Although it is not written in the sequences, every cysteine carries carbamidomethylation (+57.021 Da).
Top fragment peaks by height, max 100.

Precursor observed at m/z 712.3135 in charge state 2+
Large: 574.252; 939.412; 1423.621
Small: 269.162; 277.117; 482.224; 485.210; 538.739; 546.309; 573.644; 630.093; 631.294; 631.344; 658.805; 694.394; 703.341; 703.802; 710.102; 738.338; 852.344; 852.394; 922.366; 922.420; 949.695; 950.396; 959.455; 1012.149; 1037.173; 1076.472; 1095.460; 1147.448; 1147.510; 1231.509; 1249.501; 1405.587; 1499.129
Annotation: 482.224 is y3; 738.338 is y5; 852.394 is y6; 939.412 is y7; 1076.472 is y8; 538.739 is y8(2+); 1147.510 is y9; 574.252 is y9(2+); 277.117 is b2; 485.210 is b4; 1249.501 is b10; 922.366 is y7-NH3; 1231.509 is b10-H2O; 703.802 is prec-NH3(2+); 1423.621 is prec
Assignment: FEAHSNQQFCR
Match confidence: near certain, 99%
Modifications: only the fixed ones
Molecular formula: C60H86N20O19S
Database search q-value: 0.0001
Measured neutral mass: 1422.612 Da
Order not shown by the fragments: F1-E2, F9-C10

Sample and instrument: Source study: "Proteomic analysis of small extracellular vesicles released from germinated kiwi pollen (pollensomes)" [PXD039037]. organism=Actinidia chinensis. EVs pelleted by ultracentrifugation (100000 g) from germination medium, lysed in RIPA, S-trap trypsin digestion, RP-HPLC (C18 microflow) on TripleTOF 6600+, data-dependent acquisition (Top 30). Recorded for this sample: material: extracellular vesicles from pollen; treatment: germinated pollen; medium: germination medium (10% sucrose, boric acid, calcium nitrate). The protein sample was treated with trypsin for digestion. Instrument | TripleTOF 6600.